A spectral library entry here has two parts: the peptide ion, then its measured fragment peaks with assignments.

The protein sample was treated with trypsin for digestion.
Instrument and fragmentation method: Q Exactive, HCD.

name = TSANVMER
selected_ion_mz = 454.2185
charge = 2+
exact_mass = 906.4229
m/z 67.751: 7 | m/z 70.030: 4
m/z 70.066: 43 | m/z 72.081: 24 immonium V
m/z 74.061: 100 a1 | m/z 84.045: 21 immonium E-H2O
m/z 84.081: 28 | m/z 86.061: 3
m/z 86.097: 35 | m/z 87.056: 13 immonium N
m/z 88.040: 5 | m/z 98.061: 12
m/z 101.071: 5 | m/z 102.055: 10 immonium E
m/z 104.053: 4 immonium M | m/z 110.072: 18
m/z 112.087: 7 immonium R-NH3 | m/z 115.087: 9
m/z 116.071: 33 | m/z 127.050: 5
m/z 129.102: 24 | m/z 130.086: 5
m/z 131.082: 21 int(SA-CO) | m/z 136.076: 16
m/z 141.103: 6 | m/z 143.082: 26
m/z 145.061: 6 | m/z 147.113: 6
m/z 158.092: 7 y1-NH3 | m/z 159.076: 12 int(SA)
m/z 161.092: 87 a2 | m/z 169.060: 4
m/z 169.097: 10 | m/z 170.091: 6
m/z 171.076: 58 b2-H2O | m/z 175.119: 57 y1
m/z 186.087: 19 int(AN) | m/z 186.124: 13 int(NV-CO)
m/z 187.145: 3 | m/z 189.087: 37 b2
m/z 214.119: 4 int(NV) | m/z 240.134: 6
m/z 242.113: 24 b3-H2O | m/z 261.089: 5 int(ME)
m/z 269.124: 7 | m/z 273.119: 8 int(SAN)
m/z 285.155: 10 int(ANV) | m/z 286.154: 4 y2-H2O
m/z 287.133: 12 y2-NH3 | m/z 304.162: 19 y2
m/z 354.516: 4 | m/z 418.175: 13 y3-NH3
m/z 435.202: 55 y3 | m/z 445.185: 4
m/z 534.270: 36 y4 | m/z 544.250: 5
m/z 631.288: 16 y5-NH3 | m/z 632.277: 4
m/z 648.312: 57 y5 | m/z 702.320: 4 y6-NH3
m/z 719.350: 68 y6 | m/z 788.368: 4 y7-H2O
m/z 806.383: 21 y7 | m/z 817.376: 4
//
Certainty: 0.99

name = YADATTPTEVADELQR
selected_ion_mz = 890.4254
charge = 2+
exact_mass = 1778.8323
m/z 129.102: 6 | m/z 129.950: 5
m/z 136.076: 51 immonium Y | m/z 155.080: 5
m/z 156.651: 5 | m/z 171.076: 7
m/z 175.119: 21 y1 | m/z 185.092: 9
m/z 188.103: 17 | m/z 207.113: 12 a2
m/z 216.098: 20 | m/z 217.080: 6
m/z 226.118: 7 | m/z 235.108: 23 b2
m/z 265.116: 7 | m/z 267.109: 8
m/z 270.107: 12 int(DAT-H2O) | m/z 288.117: 8 int(DAT)
m/z 301.345: 6 | m/z 303.177: 6 y2
m/z 350.135: 37 b3 | m/z 397.227: 7
m/z 416.258: 10 y3 | m/z 520.287: 12
m/z 521.292: 13 | m/z 545.307: 28 y4
m/z 731.368: 16 y6 | m/z 734.390: 10
m/z 830.433: 9 y7 | m/z 846.422: 7
m/z 915.083: 6 | m/z 938.958: 14
m/z 988.500: 16 | m/z 995.535: 12
m/z 1060.516: 14 y9 | m/z 1070.035: 19
m/z 1119.552: 11 | m/z 1157.578: 100 y10
m/z 1214.608: 10 | m/z 1228.099: 8
m/z 1252.581: 7 | m/z 1258.635: 30 y11
m/z 1359.673: 20 y12 | m/z 1590.146: 7
m/z 1741.986: 7
//
Certainty: 0.99

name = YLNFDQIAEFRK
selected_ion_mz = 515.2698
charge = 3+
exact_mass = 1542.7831
m/z 119.049: 6 | m/z 120.081: 22 immonium F
m/z 129.066: 2 | m/z 129.102: 6 y1-H2O
m/z 130.065: 6 | m/z 130.086: 4 y1-NH3
m/z 132.081: 2 | m/z 133.061: 2
m/z 136.076: 100 immonium Y | m/z 147.044: 2
m/z 147.113: 4 y1 | m/z 157.134: 1
m/z 159.091: 6 | m/z 170.060: 7
m/z 171.113: 2 | m/z 175.086: 3
m/z 175.118: 4 | m/z 183.112: 3
m/z 197.129: 2 | m/z 201.088: 1 int(AE)
m/z 201.122: 2 | m/z 204.138: 1
m/z 211.107: 2 | m/z 217.097: 4
m/z 226.082: 2 | m/z 228.134: 6 int(LN)
m/z 234.123: 19 int(NF-CO) | m/z 242.150: 2 int(QI)
m/z 244.092: 5 int(DQ) | m/z 245.092: 3
m/z 249.159: 30 a2 | m/z 262.118: 9 int(NF)
m/z 263.099: 1 | m/z 266.075: 2
m/z 277.154: 5 b2 | m/z 288.204: 3
m/z 303.212: 2 y2 | m/z 322.188: 7
m/z 357.177: 2 int(DQI) | m/z 377.146: 5 int(NFD)
m/z 391.158: 3 int(FDQ) | m/z 391.200: 2 b3
m/z 401.142: 2 | m/z 450.281: 12 y3
m/z 451.226: 3 | m/z 504.252: 2
m/z 505.199: 2 | m/z 522.270: 9
m/z 577.300: 2 y9++ | m/z 579.327: 9 y4
m/z 632.346: 2 y5-H2O | m/z 633.340: 2 y5-NH3
m/z 635.345: 4 | m/z 650.253: 2
m/z 650.361: 30 y5 | m/z 677.279: 1
m/z 763.443: 11 y6 | m/z 843.421: 3
m/z 874.474: 5 y7-NH3 | m/z 891.504: 8 y7
m/z 892.495: 3 | m/z 989.490: 2 y8-NH3
m/z 1006.533: 10 y8 | m/z 1153.583: 2 y9
//
Certainty: 0.99

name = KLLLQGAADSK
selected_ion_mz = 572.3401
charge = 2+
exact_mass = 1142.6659
m/z 84.045: 13 immonium Q-NH3 | m/z 84.081: 84 immonium K-NH3
m/z 85.029: 5 | m/z 86.061: 5
m/z 86.097: 31 immonium L/I | m/z 91.298: 5
m/z 94.879: 5 | m/z 97.410: 13
m/z 101.071: 10 immonium Q | m/z 101.108: 12 a1
m/z 102.055: 10 | m/z 103.934: 5
m/z 110.071: 16 | m/z 112.087: 6
m/z 120.081: 10 | m/z 129.066: 11
m/z 129.102: 100 y1-H2O | m/z 130.086: 10 y1-NH3
m/z 136.076: 16 | m/z 147.113: 18 y1
m/z 171.076: 32 | m/z 175.119: 13
m/z 197.165: 9 | m/z 199.108: 7
m/z 216.134: 6 y2-H2O | m/z 222.460: 6
m/z 234.017: 5 | m/z 234.145: 33 y2
m/z 244.129: 7 | m/z 261.155: 6
m/z 274.103: 12 int(ADS) | m/z 284.147: 5
m/z 414.713: 7 | m/z 420.210: 7 y4
m/z 451.532: 6 | m/z 468.353: 6 b4
m/z 548.268: 18 y6 | m/z 602.326: 7
m/z 635.294: 11 | m/z 731.364: 8
m/z 828.411: 20 | m/z 869.388: 12
m/z 902.482: 17 | m/z 994.442: 6
m/z 1013.344: 7
//
Certainty: 0.99

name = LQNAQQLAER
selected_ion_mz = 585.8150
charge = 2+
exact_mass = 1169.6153
m/z 84.045: 13 immonium E-H2O | m/z 84.081: 21
m/z 86.061: 6 | m/z 86.092: 7
m/z 86.097: 100 immonium L/I | m/z 86.442: 5
m/z 87.056: 6 immonium N | m/z 87.972: 5
m/z 98.290: 5 | m/z 101.071: 17 immonium Q
m/z 102.055: 6 immonium E | m/z 108.528: 6
m/z 109.093: 5 | m/z 110.072: 14
m/z 112.087: 5 immonium R-NH3 | m/z 126.055: 8
m/z 129.102: 45 | m/z 130.086: 8
m/z 131.118: 25 | m/z 136.075: 12
m/z 141.400: 5 | m/z 147.113: 19
m/z 155.082: 12 | m/z 159.091: 7
m/z 171.076: 11 | m/z 175.119: 24 y1
m/z 185.128: 5 | m/z 189.087: 17
m/z 199.108: 38 | m/z 204.135: 5
m/z 207.112: 10 | m/z 217.082: 14
m/z 225.122: 7 b2-NH3 | m/z 227.103: 39
m/z 242.150: 13 b2 | m/z 244.164: 6
m/z 254.151: 11 | m/z 268.165: 6
m/z 272.161: 7 | m/z 301.188: 77
m/z 326.182: 12 | m/z 346.183: 30
m/z 349.962: 5 | m/z 364.688: 39
m/z 372.223: 21 | m/z 375.194: 7 y3
m/z 461.211: 21 | m/z 471.270: 7
m/z 488.283: 14 y4 | m/z 493.690: 9
m/z 512.186: 7 | m/z 526.708: 7
m/z 527.202: 9 | m/z 567.304: 6
m/z 599.367: 27 | m/z 616.336: 7 y5
m/z 631.316: 9 | m/z 728.367: 73
m/z 744.397: 12 y6 | m/z 815.433: 17 y7
m/z 929.478: 39 y8 | m/z 930.467: 10
//
Certainty: 0.99